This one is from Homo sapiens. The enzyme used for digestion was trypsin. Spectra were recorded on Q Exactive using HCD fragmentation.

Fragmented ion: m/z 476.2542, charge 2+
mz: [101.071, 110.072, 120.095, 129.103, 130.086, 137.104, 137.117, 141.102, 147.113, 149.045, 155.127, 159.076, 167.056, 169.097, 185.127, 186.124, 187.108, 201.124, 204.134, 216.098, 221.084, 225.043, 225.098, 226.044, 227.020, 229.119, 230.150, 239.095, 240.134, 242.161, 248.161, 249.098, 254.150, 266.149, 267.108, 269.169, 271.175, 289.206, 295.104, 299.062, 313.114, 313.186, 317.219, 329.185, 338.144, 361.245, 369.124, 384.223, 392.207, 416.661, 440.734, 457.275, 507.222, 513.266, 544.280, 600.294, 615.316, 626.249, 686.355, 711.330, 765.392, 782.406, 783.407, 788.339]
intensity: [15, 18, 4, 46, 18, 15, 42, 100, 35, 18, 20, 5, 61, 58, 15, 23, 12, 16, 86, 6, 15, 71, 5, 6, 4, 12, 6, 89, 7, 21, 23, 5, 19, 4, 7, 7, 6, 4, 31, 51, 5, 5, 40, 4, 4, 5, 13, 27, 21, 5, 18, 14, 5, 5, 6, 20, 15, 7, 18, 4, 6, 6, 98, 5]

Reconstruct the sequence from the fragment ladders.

The precursor m/z of 476.2542 at charge 2+ translates to a neutral mass of 950.494 Da.

The y ions, taken from the C-terminus, build up from water plus a proton (19.018):
y1 155.127: +136.109 = K(+8.01)
y2 242.161: +87.034 = S
y3 329.185: +87.024 = S
y5 544.280: +215.095 = a gap, perhaps N + T, or Q + S
y6 615.316: +71.036 = A
y7 686.355: +71.039 = A
y8 783.407: +97.052 = P
From the last y ion up to MH+: 168.09 = a gap, perhaps A + P

b ions, from the N-terminus, starting at a proton (1.007):
b2 169.097: +168.090 = a gap, perhaps A + P
b3 266.149: +97.052 = P

Together the steps give (168.090 Da)PAA(215.095 Da)SSK[+8.0142], with each open stretch written as its mass.

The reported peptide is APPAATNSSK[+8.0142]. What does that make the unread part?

Gap 168.090 -> AP (168.090)
Gap 215.095 -> TN (215.091)
Its calculated mass is 950.491 Da, and the precursor gives 950.494.

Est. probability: 99%
Ion assignments: 141.102: a2; 783.407: y8; 169.097: b2; 137.117: y1-H2O; 392.207: y8^2; 242.161: y2; 155.127: y1; 440.734: y9^2; 686.355: y7; 615.316: y6; 240.134: internal PAA; 544.280: y5; 765.392: y8-H2O; 329.185: y3; 266.149: b3